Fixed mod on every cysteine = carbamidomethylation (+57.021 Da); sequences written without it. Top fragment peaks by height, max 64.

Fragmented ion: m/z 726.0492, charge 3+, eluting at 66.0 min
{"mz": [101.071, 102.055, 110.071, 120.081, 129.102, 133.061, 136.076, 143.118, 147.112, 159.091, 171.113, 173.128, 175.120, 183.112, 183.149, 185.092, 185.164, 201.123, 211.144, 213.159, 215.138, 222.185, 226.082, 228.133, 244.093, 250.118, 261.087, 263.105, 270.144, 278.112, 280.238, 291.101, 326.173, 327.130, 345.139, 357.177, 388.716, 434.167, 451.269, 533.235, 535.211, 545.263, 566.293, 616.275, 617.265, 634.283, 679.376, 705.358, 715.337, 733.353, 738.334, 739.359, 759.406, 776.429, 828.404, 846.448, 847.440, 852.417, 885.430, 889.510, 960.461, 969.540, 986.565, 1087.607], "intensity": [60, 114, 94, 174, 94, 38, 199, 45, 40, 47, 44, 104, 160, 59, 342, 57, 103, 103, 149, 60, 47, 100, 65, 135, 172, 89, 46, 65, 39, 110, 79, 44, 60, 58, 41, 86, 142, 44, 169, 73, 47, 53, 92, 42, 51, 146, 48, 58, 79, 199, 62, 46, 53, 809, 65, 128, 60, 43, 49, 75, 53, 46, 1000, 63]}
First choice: VTSM(ox)QAVINETPLPIDLYR (almost certain, 99%)
Calculated mass: 2175.1246 Da
Precursor mass error: +0.6 ppm
Share of listed intensity explained: 76%
Backbone bonds with an ion: 12 of 18
Neutral mass: 2175.126 Da
Stretches of unproven order: V1-T2, S3-A6, N9-E10, L17-Y18
Identified fragments: [(101.071, "imm Q"), (102.055, "imm E"), (136.076, "imm Y"), (143.118, "int AV-CO"), (171.113, "int AV"), (173.128, "a2"), (175.120, "y1"), (183.112, "b2-H2O"), (183.149, "int PL-CO"), (185.164, "int VI-CO"), (201.123, "b2"), (211.144, "int PL"), (213.159, "int VI"), (226.082, "int NE-H2O"), (228.133, "int IN"), (244.093, "int NE"), (270.144, "b3-H2O"), (326.173, "int PID"), (327.130, "int NET-H2O"), (345.139, "int NET"), (357.177, "int INE"), (388.716, "y6++"), (434.167, "int SM(ox)QA"), (451.269, "y3"), (566.293, "y4"), (616.275, "b6-H2O"), (617.265, "b6-NH3"), (634.283, "b6"), (679.376, "y5"), (705.358, "a7"), (715.337, "b7-H2O"), (733.353, "b7"), (759.406, "y6-NH3"), (776.429, "y6"), (846.448, "b8"), (889.510, "y7"), (969.540, "y8-NH3"), (986.565, "y8"), (1087.607, "y9")]

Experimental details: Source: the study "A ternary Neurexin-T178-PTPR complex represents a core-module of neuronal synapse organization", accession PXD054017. Organisms in this study: Mus musculus and Rattus norvegicus. Proteins were digested with trypsin.